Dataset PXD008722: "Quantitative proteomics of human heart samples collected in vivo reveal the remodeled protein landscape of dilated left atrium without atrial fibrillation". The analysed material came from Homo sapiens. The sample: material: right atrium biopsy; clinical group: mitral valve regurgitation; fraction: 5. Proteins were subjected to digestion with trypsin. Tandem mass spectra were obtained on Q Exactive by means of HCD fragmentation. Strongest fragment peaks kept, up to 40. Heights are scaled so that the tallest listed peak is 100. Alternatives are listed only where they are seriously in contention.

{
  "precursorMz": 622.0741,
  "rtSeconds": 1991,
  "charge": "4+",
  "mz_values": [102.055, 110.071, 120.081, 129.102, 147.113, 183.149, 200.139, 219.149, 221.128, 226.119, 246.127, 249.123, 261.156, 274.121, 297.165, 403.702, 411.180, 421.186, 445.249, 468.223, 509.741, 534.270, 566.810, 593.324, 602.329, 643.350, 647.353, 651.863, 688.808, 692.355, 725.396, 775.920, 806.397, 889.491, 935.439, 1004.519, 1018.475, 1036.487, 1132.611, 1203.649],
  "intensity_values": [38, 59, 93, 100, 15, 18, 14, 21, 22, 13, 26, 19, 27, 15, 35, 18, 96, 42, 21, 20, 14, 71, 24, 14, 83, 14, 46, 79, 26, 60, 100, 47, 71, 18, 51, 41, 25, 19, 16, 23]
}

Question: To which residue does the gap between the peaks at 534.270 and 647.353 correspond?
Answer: Peak-to-peak difference 113.083; matches leucine or isoleucine (L/I), residue mass 113.084.

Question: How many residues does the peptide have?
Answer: 21 residues.

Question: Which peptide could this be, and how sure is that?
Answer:
#1 C[+57.0215]LHPLANETFVAKDNKILC[+57.0215]NK (99%)

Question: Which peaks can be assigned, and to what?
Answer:
102.055 → imm E
110.071 → imm H
120.081 → imm F
129.102 → y1-H2O
147.113 → y1
200.139 → internal AK
221.128 → internal TF-CO
246.127 → a2
249.123 → internal TF
261.156 → y2
274.121 → b2
297.165 → y7+++
403.702 → b7++
411.180 → b3
421.186 → y3
445.249 → y7++
468.223 → b8++
509.741 → b9-H2O++
534.270 → y4
566.810 → y9++
593.324 → y10-H2O++
602.329 → y10++
643.350 → y11-NH3++
647.353 → y5
651.863 → y11++
692.355 → b6
725.396 → y12++
775.920 → y13++
806.397 → b7
889.491 → y7
935.439 → b8
1004.519 → y8
1018.475 → b9-H2O
1036.487 → b9
1132.611 → y9
1203.649 → y10

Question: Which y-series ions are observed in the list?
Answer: y1, y2, y3, y4, y5, y7, y8, y9, y10, y11, y12 and y13.